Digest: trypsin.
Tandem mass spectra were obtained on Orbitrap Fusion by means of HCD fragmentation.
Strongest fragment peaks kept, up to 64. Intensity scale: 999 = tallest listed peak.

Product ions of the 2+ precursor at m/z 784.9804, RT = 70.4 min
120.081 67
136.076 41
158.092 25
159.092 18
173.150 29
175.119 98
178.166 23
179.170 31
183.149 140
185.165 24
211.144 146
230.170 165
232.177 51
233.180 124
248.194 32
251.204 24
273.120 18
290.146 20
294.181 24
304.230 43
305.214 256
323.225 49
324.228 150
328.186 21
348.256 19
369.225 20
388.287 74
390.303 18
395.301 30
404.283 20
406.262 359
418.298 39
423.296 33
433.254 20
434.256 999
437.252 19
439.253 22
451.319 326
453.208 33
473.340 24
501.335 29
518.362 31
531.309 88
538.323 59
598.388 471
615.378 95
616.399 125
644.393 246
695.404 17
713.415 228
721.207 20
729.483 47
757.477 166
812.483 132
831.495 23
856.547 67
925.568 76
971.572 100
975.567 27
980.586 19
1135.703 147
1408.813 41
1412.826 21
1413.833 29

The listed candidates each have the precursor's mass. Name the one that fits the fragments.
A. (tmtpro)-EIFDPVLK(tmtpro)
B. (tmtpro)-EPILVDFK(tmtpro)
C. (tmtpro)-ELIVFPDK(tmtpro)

The answer is B.

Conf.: 0.99
Interpreted peaks: 120.081 imm(F), 183.149 internal PI-CO, 211.144 internal PI, 305.214 cleaved tag, 324.228 internal PIL, 328.186 internal LVD, 406.262 a1, 423.296 internal PILV, 434.256 b1, 451.319 y1, 531.309 b2, 538.323 internal PILVD, 598.388 y2, 616.399 a3, 644.393 b3, 695.404 y3-H2O, 713.415 y3, 729.483 a4, 757.477 b4, 812.483 y4, 856.547 b5, 925.568 y5, 971.572 b6, 1135.703 y7